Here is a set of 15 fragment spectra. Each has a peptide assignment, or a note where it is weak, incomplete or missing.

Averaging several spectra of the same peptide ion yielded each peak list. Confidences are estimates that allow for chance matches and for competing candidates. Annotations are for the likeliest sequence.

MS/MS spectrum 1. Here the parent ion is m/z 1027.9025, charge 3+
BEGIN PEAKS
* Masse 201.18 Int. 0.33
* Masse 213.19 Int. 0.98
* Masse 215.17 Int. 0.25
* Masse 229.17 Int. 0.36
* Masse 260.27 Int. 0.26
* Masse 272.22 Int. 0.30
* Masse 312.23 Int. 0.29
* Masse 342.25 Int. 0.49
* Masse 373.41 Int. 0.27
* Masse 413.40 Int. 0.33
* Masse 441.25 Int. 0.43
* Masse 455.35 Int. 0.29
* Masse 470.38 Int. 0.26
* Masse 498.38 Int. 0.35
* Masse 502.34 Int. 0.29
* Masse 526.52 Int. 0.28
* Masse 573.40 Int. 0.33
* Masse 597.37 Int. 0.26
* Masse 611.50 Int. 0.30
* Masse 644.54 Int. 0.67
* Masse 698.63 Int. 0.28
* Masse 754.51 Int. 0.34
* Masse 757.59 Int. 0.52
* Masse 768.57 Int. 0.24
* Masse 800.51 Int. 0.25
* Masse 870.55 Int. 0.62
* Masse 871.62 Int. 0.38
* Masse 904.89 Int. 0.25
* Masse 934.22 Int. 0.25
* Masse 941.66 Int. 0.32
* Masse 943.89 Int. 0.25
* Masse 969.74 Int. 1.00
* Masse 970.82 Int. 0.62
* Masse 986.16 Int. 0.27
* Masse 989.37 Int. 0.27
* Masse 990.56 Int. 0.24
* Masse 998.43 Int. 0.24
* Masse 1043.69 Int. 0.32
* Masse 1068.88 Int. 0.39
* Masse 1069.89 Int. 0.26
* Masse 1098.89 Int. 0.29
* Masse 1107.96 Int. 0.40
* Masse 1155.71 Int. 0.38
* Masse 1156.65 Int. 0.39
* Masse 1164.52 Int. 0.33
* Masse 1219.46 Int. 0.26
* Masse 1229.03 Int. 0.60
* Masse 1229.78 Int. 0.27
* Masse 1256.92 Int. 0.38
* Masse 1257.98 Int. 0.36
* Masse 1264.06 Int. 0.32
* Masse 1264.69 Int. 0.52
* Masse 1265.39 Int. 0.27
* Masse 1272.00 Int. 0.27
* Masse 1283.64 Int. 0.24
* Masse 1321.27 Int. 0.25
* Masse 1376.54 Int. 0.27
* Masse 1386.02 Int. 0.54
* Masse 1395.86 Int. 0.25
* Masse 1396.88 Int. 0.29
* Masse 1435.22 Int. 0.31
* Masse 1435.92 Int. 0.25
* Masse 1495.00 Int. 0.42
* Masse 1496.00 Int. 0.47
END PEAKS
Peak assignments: 260.27 [y2]; 373.41 [y3]; 502.34 [y4]; 573.40 [y5]; 644.54 [y6]; 757.59 [y7]; 870.55 [y8]; 969.74 [y9]; 1068.88 [y10]; 1155.71 [y11]; 1256.92 [y12]; 986.16 [y19 2+]; 1043.69 [y20 2+]; 1107.96 [y21 2+]; 1164.52 [y22 2+]; 1229.03 [y23 2+]; 1264.69 [y24 2+]; 1321.27 [y25 2+]; 1386.02 [y26 2+]; 1435.22 [y27 2+]; 213.19 [b2]; 312.23 [b3]; 441.25 [b4]; 754.51 [b7]; 1396.88 [b12]; 1496.00 [b13]; 904.89 [b17-H2O 2+ or b17-NH3 2+]; 871.62 [y8 13C]; 970.82 [y9 13C]; 1069.89 [y10 13C]; 1257.98 [y12 13C]
Rank 1: VLVELAELQ[+0.9840]DREVGDGTTSVVIIAAELLK
Confidence: 99%
Other possibilities: none
Intensity explained: 58%

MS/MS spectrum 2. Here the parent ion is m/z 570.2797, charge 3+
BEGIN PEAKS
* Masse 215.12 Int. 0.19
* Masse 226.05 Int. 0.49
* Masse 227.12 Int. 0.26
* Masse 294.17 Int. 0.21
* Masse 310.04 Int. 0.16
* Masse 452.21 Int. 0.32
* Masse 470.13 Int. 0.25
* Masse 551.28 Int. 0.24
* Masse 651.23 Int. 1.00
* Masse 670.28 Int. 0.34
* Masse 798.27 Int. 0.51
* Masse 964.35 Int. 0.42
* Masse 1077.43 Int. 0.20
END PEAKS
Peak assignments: 651.23 [y6]; 798.27 [y7]; 310.04 [b3-NH3]; 551.28 [b5-NH3]
Rank 1: VLNQLLTEM[+15.9949]DGM[+15.9949]NAK
Confidence: 60%
Other possibilities: none

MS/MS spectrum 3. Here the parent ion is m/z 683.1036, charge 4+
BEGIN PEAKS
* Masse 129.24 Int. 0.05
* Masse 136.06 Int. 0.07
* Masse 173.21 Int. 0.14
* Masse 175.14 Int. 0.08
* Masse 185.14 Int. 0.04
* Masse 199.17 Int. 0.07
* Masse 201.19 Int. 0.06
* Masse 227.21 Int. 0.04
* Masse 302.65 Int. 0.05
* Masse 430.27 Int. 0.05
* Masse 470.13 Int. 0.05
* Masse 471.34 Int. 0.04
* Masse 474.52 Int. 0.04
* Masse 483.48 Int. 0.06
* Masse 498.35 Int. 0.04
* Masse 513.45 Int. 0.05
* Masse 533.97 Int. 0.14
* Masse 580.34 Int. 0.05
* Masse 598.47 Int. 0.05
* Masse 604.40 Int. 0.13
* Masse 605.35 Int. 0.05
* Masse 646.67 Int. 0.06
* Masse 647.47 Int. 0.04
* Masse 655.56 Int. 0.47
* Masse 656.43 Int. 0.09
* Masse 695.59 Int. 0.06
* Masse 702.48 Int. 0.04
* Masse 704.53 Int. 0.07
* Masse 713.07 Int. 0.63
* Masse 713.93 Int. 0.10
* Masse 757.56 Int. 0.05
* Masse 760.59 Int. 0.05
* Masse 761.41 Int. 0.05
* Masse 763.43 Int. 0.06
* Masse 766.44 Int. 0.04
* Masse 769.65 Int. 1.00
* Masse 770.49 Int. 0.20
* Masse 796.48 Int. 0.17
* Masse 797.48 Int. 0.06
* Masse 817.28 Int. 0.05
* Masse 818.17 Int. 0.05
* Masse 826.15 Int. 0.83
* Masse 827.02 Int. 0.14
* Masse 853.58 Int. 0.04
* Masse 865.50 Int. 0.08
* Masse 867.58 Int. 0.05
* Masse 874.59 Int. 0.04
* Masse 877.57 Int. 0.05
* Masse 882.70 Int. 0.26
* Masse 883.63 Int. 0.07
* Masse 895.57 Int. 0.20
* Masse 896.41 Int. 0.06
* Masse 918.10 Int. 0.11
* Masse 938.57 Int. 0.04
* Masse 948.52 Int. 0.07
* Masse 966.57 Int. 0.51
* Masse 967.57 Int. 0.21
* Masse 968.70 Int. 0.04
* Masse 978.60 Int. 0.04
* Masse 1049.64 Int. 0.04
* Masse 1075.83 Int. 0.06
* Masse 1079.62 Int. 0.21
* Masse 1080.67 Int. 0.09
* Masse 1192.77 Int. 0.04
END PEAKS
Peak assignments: 175.14 [y1]; 604.40 [y4]; 498.35 [y7 2+]; 533.97 [y8 2+]; 598.47 [y9 2+]; 655.56 [y10 2+]; 713.07 [y11 2+]; 769.65 [y12 2+]; 826.15 [y13 2+]; 882.70 [y14 2+]; 918.10 [y15 2+]; 1075.83 [y18 2+]; 201.19 [b2]; 580.34 [b5]; 796.48 [b7]; 895.57 [b8]; 966.57 [b9]; 1079.62 [b10]; 1192.77 [b11]; 865.50 [y6-NH3]; 978.60 [y7-NH3]; 1049.64 [y8-NH3]; 877.57 [b8-H2O]; 948.52 [b9-H2O]; 173.21 [a2]; 867.58 [a8]; 938.57 [a9]; 136.06 [Y immonium]; 605.35 [y4 13C]; 797.48 [b7 13C]; 896.41 [b8 13C]; 1080.67 [b10 13C]
Rank 1: SLLEHTDVAILLDNEAIYDIC[+57.0215]RR
Confidence: 99%
Other possibilities: none
Intensity explained: 74%

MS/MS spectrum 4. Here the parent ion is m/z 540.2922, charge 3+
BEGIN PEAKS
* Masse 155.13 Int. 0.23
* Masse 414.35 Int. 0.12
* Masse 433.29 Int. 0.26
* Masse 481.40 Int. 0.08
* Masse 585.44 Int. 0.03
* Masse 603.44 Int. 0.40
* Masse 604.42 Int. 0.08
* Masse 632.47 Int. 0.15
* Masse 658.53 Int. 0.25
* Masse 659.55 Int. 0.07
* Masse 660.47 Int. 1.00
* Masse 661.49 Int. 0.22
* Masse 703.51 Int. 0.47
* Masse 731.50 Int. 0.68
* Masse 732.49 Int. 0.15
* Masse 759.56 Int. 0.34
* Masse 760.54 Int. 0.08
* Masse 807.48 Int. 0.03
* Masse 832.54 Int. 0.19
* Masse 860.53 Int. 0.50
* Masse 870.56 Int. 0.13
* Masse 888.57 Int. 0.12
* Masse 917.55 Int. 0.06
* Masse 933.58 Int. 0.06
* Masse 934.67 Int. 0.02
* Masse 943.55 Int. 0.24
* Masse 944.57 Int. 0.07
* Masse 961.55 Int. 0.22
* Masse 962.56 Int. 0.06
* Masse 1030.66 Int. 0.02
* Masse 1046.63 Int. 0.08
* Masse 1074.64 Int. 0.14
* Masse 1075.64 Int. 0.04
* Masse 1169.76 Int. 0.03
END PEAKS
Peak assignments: 658.53 [y6]; 759.56 [y7]; 888.57 [y8]; 603.44 [b5]; 660.47 [b6]; 731.50 [b7]; 860.53 [b8]; 961.55 [b9]; 481.40 [b9 2+]; 1074.64 [b10]; 414.35 [y4-H2O]; 870.56 [y8-H2O]; 943.55 [b9-H2O]; 1169.76 [b11-H2O]; 632.47 [a6]; 832.54 [a8]; 933.58 [a9]; 1046.63 [a10]; 604.42 [b5 13C]; 659.55 [y6 13C]; 661.49 [b6 13C]; 732.49 [b7 13C]; 760.54 [y7 13C]; 962.56 [b9 13C]; 1075.64 [b10 13C]
Rank 1: RFGLEGAETLIPGMK
Confidence: 90%
Other possibilities: none
Intensity explained: 82%

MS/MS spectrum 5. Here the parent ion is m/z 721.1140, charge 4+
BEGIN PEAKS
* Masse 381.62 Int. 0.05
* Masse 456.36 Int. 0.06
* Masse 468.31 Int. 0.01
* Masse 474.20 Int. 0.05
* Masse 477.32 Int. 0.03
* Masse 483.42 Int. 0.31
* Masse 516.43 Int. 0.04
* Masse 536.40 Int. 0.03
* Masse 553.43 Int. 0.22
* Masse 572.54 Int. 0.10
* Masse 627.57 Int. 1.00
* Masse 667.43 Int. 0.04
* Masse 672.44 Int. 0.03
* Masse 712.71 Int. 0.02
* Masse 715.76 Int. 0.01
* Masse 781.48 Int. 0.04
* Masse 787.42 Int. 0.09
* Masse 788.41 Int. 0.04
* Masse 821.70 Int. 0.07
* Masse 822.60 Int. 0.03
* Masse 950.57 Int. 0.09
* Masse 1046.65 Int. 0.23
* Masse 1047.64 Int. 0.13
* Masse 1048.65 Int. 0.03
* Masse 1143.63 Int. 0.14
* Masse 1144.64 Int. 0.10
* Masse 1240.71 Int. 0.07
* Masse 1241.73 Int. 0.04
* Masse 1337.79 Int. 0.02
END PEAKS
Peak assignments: 456.36 [y4]; 553.43 [y5]; 667.43 [y6]; 781.48 [y7]; 1046.65 [y10]; 1143.63 [y11]; 572.54 [y11 2+]; 1240.71 [y12]; 1337.79 [y13]; 672.44 [b5]; 787.42 [b6]; 627.57 [b10 2+]; 483.42 [b12 3+]; 821.70 [b14 2+]; 536.40 [y5-NH3]; 788.41 [b6 13C]; 1047.64 [y10 13C]; 1144.64 [y11 13C]; 1241.73 [y12 13C]
Rank 1: RREDDDPQLQPPPPPPPPANNPPPSR
Confidence: 90%
Other possibilities: none
Intensity explained: 89%

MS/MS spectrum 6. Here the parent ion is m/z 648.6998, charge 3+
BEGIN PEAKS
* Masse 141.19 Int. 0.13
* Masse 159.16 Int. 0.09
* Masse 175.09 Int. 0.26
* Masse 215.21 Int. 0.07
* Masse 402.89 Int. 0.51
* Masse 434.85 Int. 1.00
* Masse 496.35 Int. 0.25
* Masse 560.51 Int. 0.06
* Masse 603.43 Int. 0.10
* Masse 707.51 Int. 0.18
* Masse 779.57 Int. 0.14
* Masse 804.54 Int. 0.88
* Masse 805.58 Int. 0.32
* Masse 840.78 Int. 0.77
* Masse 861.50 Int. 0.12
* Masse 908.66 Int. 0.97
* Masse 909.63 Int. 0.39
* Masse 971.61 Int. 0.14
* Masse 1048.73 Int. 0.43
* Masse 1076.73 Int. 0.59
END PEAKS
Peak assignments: 175.09 [y1]; 496.35 [y4]; 434.85 [y7 2+]; 779.57 [b7]; 908.66 [b8]; 1076.73 [b10]; 909.63 [b8 13C]
Rank 1: SIVLRPLEPAPM[+15.9949]QHLAR
Confidence: 90%
Other possibilities: none
Intensity explained: 49%

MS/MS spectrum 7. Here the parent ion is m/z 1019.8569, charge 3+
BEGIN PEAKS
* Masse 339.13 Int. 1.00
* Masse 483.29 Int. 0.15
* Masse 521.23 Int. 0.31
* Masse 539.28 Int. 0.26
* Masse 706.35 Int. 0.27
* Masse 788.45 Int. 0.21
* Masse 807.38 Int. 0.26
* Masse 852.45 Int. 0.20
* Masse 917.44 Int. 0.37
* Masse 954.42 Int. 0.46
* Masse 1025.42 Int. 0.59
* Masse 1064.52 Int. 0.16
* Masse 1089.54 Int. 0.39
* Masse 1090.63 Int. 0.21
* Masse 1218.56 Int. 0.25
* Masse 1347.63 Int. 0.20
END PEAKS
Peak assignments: 917.44 [y8]; 1089.54 [y10]; 1218.56 [y11]; 1347.63 [y12]; 539.28 [b6]; 521.23 [b6-H2O]; 788.45 [b9-H2O]; 1090.63 [y10 13C]
Rank 1: TVPAAVPAVVFLSGGQSEEEATLNLNAMNK
Confidence: 60%
Other possibilities: none

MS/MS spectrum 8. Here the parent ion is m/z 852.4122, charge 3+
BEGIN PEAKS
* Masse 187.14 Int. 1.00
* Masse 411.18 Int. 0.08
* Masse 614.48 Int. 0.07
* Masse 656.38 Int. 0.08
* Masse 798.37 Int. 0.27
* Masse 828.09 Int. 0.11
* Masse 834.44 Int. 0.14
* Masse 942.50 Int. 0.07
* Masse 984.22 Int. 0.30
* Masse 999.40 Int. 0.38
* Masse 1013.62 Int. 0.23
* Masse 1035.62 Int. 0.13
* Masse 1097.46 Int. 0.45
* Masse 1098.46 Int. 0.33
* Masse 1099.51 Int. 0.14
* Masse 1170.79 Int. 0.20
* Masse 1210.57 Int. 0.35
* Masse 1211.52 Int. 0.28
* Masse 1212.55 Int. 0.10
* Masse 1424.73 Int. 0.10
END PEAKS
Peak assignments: 999.40 [y8]; 828.09 [y14 2+]; 1013.62 [y18 2+]; 1170.79 [y21 2+]; 614.48 [b12-H2O 2+]; 187.14 [a2]
Rank 1: TLAENSGLDTQDVIVSLQN[+0.9840]EHDR
Confidence: 35%
Other possibilities: TLAENSGLDTQDVIVSLQ[+0.9840]NEHDR (prob. 25%); TLAEN[+0.9840]SGLDTQDVIVSLQNEHDR (prob. 15%); TLAENSGLDTQ[+0.9840]DVIVSLQNEHDR (prob. 10%)

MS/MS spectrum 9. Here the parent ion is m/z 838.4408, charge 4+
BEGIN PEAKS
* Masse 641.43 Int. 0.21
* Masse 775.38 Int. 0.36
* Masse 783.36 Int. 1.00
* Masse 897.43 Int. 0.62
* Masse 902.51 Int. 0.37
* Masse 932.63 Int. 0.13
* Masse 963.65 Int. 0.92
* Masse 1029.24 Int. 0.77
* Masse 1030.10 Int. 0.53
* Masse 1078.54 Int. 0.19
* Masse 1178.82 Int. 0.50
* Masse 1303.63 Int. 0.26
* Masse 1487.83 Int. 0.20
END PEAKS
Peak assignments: 902.51 [y9]; 1303.63 [y13]; 1487.83 [y15]; 963.65 [y19 2+]; 1029.24 [y20 2+]; 1178.82 [y23 2+]; 783.36 [b7]; 932.63 [b17 2+]; 1078.54 [y31-H2O 3+]
Rank 1: VIHDNFGIVEGLMTTVHAITATQKTVDGPSAK
Confidence: 90%
Other possibilities: none
Intensity explained: 72%

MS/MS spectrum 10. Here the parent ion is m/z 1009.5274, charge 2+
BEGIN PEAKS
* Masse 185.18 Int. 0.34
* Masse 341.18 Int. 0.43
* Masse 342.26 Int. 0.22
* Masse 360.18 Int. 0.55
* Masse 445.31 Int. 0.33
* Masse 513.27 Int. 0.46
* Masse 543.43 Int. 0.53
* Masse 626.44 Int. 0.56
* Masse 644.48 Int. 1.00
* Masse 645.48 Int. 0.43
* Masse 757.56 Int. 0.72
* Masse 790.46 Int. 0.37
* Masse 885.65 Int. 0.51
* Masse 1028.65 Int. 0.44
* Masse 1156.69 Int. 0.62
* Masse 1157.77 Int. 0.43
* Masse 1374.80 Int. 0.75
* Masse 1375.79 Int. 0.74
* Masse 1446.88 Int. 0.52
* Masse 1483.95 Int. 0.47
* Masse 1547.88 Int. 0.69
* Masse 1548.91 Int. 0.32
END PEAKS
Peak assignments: 543.43 [y5]; 644.48 [y6]; 757.56 [y7]; 1156.69 [y11]; 1374.80 [y13]; 341.18 [b3-H2O]; 626.44 [b6-H2O or y6-H2O]; 645.48 [y6 13C]; 1157.77 [y11 13C]; 1375.79 [y13 13C]
Rank 1: TEQITAAM[+15.9949]ENGVLTVTVPK
Confidence: 90%
Other possibilities: none
Intensity explained: 54%

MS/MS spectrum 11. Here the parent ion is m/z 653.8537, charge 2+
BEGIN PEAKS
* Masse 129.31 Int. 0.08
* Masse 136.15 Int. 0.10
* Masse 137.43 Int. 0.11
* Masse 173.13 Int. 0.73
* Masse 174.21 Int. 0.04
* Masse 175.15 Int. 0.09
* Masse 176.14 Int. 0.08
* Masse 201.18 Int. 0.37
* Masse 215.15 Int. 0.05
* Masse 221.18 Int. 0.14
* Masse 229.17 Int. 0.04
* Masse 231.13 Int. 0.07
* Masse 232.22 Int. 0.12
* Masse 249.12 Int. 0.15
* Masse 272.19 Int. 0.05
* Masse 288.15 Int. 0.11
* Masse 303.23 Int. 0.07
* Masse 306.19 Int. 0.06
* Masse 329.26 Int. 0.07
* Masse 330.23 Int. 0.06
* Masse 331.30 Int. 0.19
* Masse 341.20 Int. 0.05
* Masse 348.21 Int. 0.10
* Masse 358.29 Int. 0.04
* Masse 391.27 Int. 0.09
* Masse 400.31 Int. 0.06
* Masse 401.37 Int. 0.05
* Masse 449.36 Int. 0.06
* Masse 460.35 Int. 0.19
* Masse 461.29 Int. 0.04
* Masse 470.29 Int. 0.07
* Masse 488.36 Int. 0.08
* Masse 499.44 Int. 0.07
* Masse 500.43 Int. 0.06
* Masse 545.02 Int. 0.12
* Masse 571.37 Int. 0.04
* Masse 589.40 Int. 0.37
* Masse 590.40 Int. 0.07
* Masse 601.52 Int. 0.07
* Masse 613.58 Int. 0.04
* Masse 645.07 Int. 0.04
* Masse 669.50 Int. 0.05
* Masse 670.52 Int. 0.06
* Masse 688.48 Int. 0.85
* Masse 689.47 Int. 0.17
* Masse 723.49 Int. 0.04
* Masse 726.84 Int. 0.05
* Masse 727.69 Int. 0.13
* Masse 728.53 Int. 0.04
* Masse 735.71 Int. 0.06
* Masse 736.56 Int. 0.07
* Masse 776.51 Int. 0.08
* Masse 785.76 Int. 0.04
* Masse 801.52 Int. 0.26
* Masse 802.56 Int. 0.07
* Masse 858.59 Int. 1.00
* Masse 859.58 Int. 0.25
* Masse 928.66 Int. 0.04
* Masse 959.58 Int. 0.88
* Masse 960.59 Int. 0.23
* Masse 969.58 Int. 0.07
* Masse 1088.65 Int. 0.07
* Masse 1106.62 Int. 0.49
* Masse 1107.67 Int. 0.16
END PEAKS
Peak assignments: 175.15 [y1]; 232.22 [y2]; 331.30 [y3]; 460.35 [y4]; 589.40 [y5]; 688.48 [y6]; 801.52 [y7]; 858.59 [y8]; 959.58 [y9]; 1106.62 [y10]; 201.18 [b2]; 348.21 [b3]; 449.36 [b4]; 215.15 [y2-NH3]; 571.37 [y5-H2O]; 670.52 [y6-H2O]; 1088.65 [y10-H2O]; 545.02 [y10-H2O 2+]; 488.36 [b5-H2O]; 173.13 [a2]; 645.07 [precursor-H2O 2+]; 461.29 [y4 13C]; 590.40 [y5 13C]; 689.47 [y6 13C]; 802.56 [y7 13C]; 859.58 [y8 13C]; 960.59 [y9 13C]; 1107.67 [y10 13C]
Rank 1: SLFTGIVEEVGR
Confidence: 99%
Other possibilities: none
Intensity explained: 74%

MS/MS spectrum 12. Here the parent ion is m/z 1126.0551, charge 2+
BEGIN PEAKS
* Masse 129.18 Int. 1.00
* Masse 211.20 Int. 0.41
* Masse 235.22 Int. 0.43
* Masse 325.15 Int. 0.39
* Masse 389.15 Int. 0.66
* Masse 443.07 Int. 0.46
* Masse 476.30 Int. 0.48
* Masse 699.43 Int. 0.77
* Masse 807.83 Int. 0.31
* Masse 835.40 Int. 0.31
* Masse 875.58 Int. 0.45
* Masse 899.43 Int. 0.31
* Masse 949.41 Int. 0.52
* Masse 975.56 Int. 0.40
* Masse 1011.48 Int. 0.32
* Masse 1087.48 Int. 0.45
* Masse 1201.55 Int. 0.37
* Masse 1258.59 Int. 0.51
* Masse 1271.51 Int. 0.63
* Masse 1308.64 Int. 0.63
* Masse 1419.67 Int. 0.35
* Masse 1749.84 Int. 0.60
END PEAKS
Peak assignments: 389.15 [y3]; 835.40 [y7]; 949.41 [y8]; 1271.51 [y11]; 1749.84 [b15]; 875.58 [b15 2+]
Rank 1: VLTQFEDFANHNAFDLLEK
Confidence: 90%
Other possibilities: none
Intensity explained: 29%

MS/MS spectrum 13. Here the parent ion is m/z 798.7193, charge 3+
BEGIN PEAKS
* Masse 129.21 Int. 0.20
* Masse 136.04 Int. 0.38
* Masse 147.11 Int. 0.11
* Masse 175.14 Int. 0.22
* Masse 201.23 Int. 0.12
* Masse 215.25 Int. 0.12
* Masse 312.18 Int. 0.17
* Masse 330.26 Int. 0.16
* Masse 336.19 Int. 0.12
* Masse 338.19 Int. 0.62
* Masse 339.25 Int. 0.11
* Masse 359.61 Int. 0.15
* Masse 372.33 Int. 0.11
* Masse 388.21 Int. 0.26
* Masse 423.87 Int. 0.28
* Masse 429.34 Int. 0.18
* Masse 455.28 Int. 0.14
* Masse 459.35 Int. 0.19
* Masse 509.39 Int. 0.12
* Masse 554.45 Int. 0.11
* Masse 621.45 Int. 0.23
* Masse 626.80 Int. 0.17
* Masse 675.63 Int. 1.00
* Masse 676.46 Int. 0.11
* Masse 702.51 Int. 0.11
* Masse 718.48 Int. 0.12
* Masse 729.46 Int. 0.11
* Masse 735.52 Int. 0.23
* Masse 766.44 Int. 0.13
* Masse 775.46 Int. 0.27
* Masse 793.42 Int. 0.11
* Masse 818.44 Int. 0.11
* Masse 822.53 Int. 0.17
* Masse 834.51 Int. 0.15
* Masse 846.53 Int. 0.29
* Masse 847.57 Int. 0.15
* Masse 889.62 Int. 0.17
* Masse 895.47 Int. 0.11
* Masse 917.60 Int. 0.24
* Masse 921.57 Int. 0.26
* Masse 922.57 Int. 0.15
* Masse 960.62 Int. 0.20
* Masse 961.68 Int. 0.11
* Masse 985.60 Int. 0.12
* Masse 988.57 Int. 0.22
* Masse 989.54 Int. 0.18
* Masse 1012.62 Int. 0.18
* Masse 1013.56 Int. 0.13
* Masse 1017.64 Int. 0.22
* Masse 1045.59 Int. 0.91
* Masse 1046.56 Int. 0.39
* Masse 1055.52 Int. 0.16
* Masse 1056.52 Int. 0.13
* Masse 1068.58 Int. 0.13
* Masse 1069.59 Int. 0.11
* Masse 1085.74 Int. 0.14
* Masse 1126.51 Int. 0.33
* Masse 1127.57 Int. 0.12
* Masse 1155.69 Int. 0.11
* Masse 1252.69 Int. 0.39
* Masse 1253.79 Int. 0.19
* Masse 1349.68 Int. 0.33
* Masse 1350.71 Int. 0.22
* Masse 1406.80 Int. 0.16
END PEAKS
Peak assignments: 175.14 [y1]; 338.19 [y2]; 621.45 [y5]; 735.52 [y6]; 834.51 [y7]; 921.57 [y8]; 1068.58 [y9]; 1155.69 [y10]; 1252.69 [y11]; 1349.68 [y12]; 675.63 [y12 2+]; 1406.80 [y13]; 718.48 [b8]; 775.46 [b9]; 388.21 [b9 2+]; 846.53 [b10]; 423.87 [b10 2+]; 917.60 [b11]; 459.35 [b11 2+]; 988.57 [b12]; 1045.59 [b13]; 129.21 [a1]; 136.04 [Y immonium]; 847.57 [b10 13C]; 922.57 [y8 13C]; 1046.56 [b13 13C]; 1253.79 [y11 13C]; 1350.71 [y12 13C]
Rank 1: RSASSSAAGAAAGPPSFSVNPADYR
Confidence: 99%
Other possibilities: none
Intensity explained: 62%

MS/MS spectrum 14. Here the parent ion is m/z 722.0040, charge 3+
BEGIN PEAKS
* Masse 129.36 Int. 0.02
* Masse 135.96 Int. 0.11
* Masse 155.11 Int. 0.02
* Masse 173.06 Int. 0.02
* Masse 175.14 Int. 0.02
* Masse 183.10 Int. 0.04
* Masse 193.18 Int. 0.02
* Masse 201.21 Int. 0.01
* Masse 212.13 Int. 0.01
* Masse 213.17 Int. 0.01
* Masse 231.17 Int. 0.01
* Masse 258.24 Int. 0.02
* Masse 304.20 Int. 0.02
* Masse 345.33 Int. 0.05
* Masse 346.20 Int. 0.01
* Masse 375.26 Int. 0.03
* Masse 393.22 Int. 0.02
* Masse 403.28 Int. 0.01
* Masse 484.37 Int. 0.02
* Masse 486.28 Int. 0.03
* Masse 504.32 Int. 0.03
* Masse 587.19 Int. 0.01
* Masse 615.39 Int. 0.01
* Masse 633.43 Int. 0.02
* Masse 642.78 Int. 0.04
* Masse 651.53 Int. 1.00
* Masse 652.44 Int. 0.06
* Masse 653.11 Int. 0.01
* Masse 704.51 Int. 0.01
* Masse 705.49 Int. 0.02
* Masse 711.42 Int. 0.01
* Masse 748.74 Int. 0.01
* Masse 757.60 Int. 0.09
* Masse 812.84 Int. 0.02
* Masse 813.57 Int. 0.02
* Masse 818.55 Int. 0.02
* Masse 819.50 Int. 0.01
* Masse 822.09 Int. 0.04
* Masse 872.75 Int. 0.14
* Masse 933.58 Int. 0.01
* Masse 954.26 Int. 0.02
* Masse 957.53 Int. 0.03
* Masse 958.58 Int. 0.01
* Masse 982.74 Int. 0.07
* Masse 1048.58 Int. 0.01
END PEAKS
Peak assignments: 175.14 [y1]; 345.33 [y3]; 705.49 [y7]; 818.55 [y8]; 1048.58 [y10]; 651.53 [y12 2+]; 757.60 [y14 2+]; 822.09 [y15 2+]; 872.75 [y16 2+]; 954.26 [y17 2+]; 982.74 [y18 2+]; 504.32 [b5-H2O]; 819.50 [y8 13C]
Rank 1: SLGYTEPDPRDDLGGMDVAR
Confidence: 99%
Other possibilities: none
Intensity explained: 68%

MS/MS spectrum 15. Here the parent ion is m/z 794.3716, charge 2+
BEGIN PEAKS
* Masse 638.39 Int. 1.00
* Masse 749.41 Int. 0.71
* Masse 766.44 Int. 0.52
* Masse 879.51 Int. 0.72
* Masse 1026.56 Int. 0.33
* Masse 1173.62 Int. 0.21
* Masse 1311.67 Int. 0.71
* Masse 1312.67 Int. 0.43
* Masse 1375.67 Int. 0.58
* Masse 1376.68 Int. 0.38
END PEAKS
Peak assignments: 638.39 [y6]; 766.44 [y7]; 879.51 [y8]; 1026.56 [y9]; 1173.62 [y10]; 1375.67 [y12]; 749.41 [y7-NH3]; 1376.68 [y12 13C]
Rank 1: VISDFM[+15.9949]IQGGDFDK
Confidence: 90%
Other possibilities: none
Intensity explained: 80%

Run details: Sample species: Zea mays. The method of fragmentation was HCD. Expect fragment mass errors of up to 0.5 m/z.